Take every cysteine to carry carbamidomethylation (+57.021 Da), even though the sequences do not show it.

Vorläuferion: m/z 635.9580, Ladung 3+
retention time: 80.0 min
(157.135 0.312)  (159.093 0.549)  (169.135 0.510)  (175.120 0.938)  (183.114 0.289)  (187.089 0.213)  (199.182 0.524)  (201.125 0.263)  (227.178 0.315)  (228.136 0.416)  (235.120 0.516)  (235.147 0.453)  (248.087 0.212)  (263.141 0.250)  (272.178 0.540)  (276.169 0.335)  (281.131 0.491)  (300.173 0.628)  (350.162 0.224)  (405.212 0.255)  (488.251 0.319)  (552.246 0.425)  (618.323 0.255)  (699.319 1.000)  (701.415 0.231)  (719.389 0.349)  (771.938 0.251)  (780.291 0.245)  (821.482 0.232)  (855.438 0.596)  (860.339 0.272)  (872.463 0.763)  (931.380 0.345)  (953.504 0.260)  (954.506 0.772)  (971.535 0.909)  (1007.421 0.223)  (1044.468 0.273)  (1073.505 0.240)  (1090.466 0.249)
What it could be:
- LNPHWDEDTVFM[Oxidation]ETR (almost certain, 99%)
Modified residues: oxidation on M12 | Matched intensity: 30% | Bonds covered: 7 of 14 | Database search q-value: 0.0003 | Organism: Bombyx mori | Order not fixed by the main ion series: L1-N2, P3-D8, T9-V10
Annotated peaks: 699.319 is y5 | 175.120 is y1 | 159.093 is imm. W | 552.246 is y4 | 228.136 is b2 | 276.169 is y2 | 488.251 is y4-CH4SO | 405.212 is y3 | 1090.466 is b9-H2O | 350.162 is y5 2+ | 1007.421 is b8

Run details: The sample was taken from Bombyx mori. The sample: material: whole animal; time: egg, freshly laid (white); stage: egg. Protein digestion was performed with trypsin. Spectra were acquired by HCD fragmentation; the instrument was Orbitrap Exploris 480.